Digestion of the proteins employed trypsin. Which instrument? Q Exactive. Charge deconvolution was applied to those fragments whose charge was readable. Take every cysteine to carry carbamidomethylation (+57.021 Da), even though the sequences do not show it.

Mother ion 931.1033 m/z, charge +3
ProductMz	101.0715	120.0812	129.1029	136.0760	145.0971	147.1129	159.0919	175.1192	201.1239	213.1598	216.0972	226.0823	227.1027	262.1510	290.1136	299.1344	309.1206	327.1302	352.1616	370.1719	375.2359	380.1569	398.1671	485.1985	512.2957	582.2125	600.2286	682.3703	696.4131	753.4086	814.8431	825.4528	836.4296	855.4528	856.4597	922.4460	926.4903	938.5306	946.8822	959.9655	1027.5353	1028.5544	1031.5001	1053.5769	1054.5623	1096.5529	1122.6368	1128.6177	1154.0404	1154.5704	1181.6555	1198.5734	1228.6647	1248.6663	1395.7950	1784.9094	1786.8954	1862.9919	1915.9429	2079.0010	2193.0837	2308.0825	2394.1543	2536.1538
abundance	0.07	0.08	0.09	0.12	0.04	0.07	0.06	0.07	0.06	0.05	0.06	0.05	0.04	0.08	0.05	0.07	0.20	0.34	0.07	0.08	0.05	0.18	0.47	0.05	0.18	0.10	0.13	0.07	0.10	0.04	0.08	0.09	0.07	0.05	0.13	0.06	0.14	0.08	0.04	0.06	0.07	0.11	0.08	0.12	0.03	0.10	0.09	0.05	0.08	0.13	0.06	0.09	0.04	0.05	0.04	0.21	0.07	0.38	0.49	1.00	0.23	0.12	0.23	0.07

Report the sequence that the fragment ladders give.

The precursor's neutral mass is 2790.288 Da, given m/z 931.1033 and charge 3+.

Stepping through the y ions from the C-terminus, beginning from water plus a proton (19.018):
y1 175.1192: +156.1014 = R
y2 262.1510: +87.0318 = S
y3 375.2359: +113.0849 = L/I
y4 512.2957: +137.0598 = H
y6 696.4131: +184.1174 = a gap (could be A + L/I, in either order)
y7 825.4528: +129.0397 = E
y8 938.5306: +113.0778 = L/I
y9 1053.5769: +115.0463 = D
y10 1181.6555: +128.0786 = K
y12 1395.7950: +214.1395 = a gap (could be L/I + T, in either order)
y ion 1784.9094: +389.1144 = a gap that this step does not resolve
y ion 1915.9429: +131.0335 = M
y ion 2079.0010: +163.0581 = Y
y ion 2394.1543: +315.1533 = a gap that this step does not resolve
The whole peptide (MH+) lies 397.14 above the last y ion, matching a gap that this step does not resolve

The b-ion series, read from the N-terminus, with a start of 1.007 (one proton):
b ion 226.0823: +225.0750 = a gap that this step does not resolve
b ion 327.1302: +101.0479 = T
b ion 398.1671: +71.0369 = A
b ion 485.1985: +87.0314 = S
b ion 600.2286: +115.0301 = D

The complement of y 2079.0010 lies 113.07 from b 600.2286: L/I

Together the steps give [225.0750]TASDLYM[389.1144][214.1395]KDLE[184.1174]HLSR, with each open stretch written as its mass. Mass does not tell L from I, so L stands for either.

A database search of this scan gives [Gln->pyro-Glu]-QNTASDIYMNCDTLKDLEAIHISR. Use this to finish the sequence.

225.0750 Da is [Gln->pyro-Glu]-QN, whose residues add up to 225.075.
389.1144 Da is NC[Carbamidomethyl]D, whose residues add up to 389.101.
214.1395 Da is TL, whose residues add up to 214.132.
184.1174 Da is AI, whose residues add up to 184.121.
The peptide's calculated mass is 2790.295 Da.

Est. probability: 0.99
Marked peaks: 101.0715 immonium Q, 136.0760 immonium Y, 175.1192 y1, 201.1239 IS internal, 216.0972 NT internal, 226.0823 b2, 262.1510 y2, 299.1344 a3, 309.1206 b3-18, 327.1302 b3, 370.1719 a4, 375.2359 y3, 380.1569 b4-18, 398.1671 b4, 485.1985 b5, 512.2957 y4, 582.2125 b6-18, 600.2286 b6, 696.4131 y6, 825.4528 y7, 938.5306 y8, 1031.5001 y17-17^2+, 1053.5769 y9, 1096.5529 y18^2+, 1154.0404 y19^2+, 1181.6555 y10, 1395.7950 y12, 1784.9094 y15, 1915.9429 y16, 2079.0010 y17, 2394.1543 y20